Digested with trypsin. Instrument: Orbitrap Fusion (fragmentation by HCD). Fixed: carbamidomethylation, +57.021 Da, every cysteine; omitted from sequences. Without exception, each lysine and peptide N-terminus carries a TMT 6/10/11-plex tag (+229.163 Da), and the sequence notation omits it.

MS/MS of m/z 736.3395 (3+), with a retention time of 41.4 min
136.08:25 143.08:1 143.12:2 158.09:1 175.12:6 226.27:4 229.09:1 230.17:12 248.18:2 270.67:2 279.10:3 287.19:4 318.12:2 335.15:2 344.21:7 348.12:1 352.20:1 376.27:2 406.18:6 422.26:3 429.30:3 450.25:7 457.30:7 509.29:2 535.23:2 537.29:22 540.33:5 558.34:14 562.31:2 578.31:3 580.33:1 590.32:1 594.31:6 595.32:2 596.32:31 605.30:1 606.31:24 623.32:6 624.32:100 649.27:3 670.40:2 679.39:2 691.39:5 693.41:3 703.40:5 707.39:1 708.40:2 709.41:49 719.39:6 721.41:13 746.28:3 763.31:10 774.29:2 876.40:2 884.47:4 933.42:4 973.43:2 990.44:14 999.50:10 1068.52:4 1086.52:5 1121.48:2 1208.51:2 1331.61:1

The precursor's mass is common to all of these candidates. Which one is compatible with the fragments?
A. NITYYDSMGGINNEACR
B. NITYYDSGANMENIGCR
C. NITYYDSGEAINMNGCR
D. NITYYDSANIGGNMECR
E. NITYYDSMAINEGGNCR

NITYYDSMGGINNEACR (A). b and y ions matched to peaks: 19 for A, 11 for B, 11 for C, 11 for D and 12 for E.

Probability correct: 99%
Marked peaks:
Y immonium: 136.08
b3: 558.34
y9: 990.44
b4: 721.41
tag ion: 230.17
b6: 999.50
y6: 763.31
b2: 457.30
b1: 344.21
y1: 175.12
y3: 406.18
b3-H2O: 540.33
b7: 1086.52
y8: 933.42
b5: 884.47
b7-H2O: 1068.52
y5: 649.27
y6-NH3: 746.28
a4: 693.41
a2: 429.30
y4: 535.23
y2-NH3: 318.12
y10: 1121.48
y2: 335.15
y11: 1208.51
y7: 876.40
y1-NH3: 158.09
b10: 1331.61